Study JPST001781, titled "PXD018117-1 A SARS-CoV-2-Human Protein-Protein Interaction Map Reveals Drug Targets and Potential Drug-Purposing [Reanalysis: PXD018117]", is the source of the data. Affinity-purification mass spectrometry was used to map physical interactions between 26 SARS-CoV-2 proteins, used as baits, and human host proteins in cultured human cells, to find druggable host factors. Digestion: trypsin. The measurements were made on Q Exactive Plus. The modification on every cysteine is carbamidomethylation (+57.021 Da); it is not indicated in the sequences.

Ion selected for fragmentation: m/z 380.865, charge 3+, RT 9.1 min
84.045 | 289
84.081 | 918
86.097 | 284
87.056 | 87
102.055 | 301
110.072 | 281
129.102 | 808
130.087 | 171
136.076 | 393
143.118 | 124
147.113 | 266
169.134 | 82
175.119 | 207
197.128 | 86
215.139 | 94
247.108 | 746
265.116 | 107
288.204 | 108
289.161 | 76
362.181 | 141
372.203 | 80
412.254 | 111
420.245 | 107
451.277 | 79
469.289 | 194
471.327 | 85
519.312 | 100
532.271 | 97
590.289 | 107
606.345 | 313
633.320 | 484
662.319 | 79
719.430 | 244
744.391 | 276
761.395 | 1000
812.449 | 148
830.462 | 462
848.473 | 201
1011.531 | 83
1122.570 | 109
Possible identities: {"EYEIHHGKK": "99%"}
Calculated monoisotopic mass: 1139.5724 Da
Matched intensity: 54%
Cleavages seen: 6 of 8
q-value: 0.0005
Observed mass: 1139.573 Da
Stretches of unproven order: H6-K8
What each peak is: 84.05 [imm E-H2O], 84.08 [imm K-NH3], 86.10 [imm L/I], 102.06 [a_1+], 110.07 [imm H], 129.10 [y_1-H2O+], 130.09 [y_1-NH3+], 136.08 [imm Y], 147.11 [y_1+], 265.12 [a_2+], 451.28 [y_4-H2O+], 469.29 [y_4+], 606.35 [y_5+], 719.43 [y_6+], 830.46 [y_7-H2O+], 848.47 [y_7+], 1011.53 [y_8+]